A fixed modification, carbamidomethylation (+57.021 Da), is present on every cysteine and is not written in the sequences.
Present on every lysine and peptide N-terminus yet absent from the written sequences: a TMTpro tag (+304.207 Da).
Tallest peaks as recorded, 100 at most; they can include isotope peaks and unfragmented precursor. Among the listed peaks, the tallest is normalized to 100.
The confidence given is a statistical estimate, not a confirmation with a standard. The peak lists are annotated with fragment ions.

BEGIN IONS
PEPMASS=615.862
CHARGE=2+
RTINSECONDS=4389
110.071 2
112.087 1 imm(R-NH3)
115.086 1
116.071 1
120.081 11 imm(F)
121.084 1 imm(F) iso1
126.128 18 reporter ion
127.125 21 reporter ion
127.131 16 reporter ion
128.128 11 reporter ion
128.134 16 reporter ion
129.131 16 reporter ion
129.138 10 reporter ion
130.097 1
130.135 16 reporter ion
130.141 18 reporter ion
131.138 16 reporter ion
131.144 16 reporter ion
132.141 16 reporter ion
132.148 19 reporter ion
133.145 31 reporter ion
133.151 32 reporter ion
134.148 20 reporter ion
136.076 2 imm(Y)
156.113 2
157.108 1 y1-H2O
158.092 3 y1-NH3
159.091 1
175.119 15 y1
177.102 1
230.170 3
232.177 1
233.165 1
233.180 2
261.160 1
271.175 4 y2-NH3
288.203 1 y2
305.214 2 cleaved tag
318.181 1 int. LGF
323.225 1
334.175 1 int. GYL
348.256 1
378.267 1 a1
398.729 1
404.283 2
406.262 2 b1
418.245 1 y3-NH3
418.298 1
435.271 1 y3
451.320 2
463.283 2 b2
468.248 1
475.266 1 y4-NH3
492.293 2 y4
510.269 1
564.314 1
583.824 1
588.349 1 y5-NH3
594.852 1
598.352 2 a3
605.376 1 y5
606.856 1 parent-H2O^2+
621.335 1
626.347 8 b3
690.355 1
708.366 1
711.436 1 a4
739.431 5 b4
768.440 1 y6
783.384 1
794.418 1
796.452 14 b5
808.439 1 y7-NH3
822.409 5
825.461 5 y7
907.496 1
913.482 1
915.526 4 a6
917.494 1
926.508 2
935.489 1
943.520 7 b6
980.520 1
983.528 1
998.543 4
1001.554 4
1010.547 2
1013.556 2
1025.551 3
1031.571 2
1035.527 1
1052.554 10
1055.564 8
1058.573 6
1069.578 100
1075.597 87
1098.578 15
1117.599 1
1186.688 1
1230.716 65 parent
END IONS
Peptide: TGYLGFLR (almost certain)
Mods: only the fixed ones
Molecular formula: C52[13C]7H92N12[15N]2O14
Calculated mass: 1229.7093 Da
Intensity explained: 62%
Bond coverage: 7 of 7
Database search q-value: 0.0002
Precursor neutral mass: 1229.709 Da

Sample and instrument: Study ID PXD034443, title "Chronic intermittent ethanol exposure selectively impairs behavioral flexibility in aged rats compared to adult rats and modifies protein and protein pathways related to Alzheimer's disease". Organism(s): Rattus norvegicus. Experimental condition: material: hippocampus; time: young adult (8 weeks old at start); tmt mix: ethanol gavage and water gavage rats; fraction: 17. The proteins had been digested by trypsin. Which instrument? Q Exactive HF.